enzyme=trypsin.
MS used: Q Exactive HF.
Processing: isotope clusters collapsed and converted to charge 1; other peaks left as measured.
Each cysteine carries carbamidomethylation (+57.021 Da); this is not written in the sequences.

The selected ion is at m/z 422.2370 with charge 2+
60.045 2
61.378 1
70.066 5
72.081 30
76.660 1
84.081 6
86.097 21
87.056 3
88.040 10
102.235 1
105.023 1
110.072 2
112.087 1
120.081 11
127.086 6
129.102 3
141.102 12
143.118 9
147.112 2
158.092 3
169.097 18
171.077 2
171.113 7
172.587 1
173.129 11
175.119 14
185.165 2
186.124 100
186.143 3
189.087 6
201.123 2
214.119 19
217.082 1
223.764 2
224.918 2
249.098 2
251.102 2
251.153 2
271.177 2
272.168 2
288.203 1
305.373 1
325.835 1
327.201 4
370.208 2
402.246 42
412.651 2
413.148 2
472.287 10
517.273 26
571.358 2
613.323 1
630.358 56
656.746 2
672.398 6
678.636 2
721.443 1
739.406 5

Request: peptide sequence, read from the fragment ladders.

Precursor (2+) at m/z 422.2370: neutral mass 842.459 Da.

In the y series, reading runs from the C-terminus and begins at water plus a proton (19.018):
y1 175.119: +156.101 = R
y2 288.203: +113.084 = L/I
y? 402.246: +114.043 = tentatively N, or G + G
y? 517.273: +115.027 = D
y? 630.358: +113.085 = L/I
Last y ion to whole peptide (MH+): 213.11 = maybe G + R, or N + V; order not shown

b series, read from the N-terminus, starting from a proton (1.007):
b2 214.119: +213.112 = maybe G + R, or N + V; order not shown
b3 327.201: +113.082 = L/I

Result: [213.112 Da]LD[114.043 Da]LR, incomplete where a mass is shown. Any L could be I.

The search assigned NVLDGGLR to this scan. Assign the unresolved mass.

NV accounts for the 213.112 gap (calc. 213.111).
GG accounts for the 114.043 gap (calc. 114.043).
Whole peptide: calculated 842.461 Da, measured 842.459.

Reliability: very strong, 98%
Fragment assignments:
186.124: a2
630.358: y6
402.246: y4
72.081: Imm-V
517.273: y5
86.097: Imm-L/I
214.119: b2
175.119: y1
88.040: Imm-D
143.118: int GL-28
171.113: int GL
327.201: b3
87.056: a1
158.092: y1-17
271.177: y2-17
288.203: y2
112.087: Imm-R-17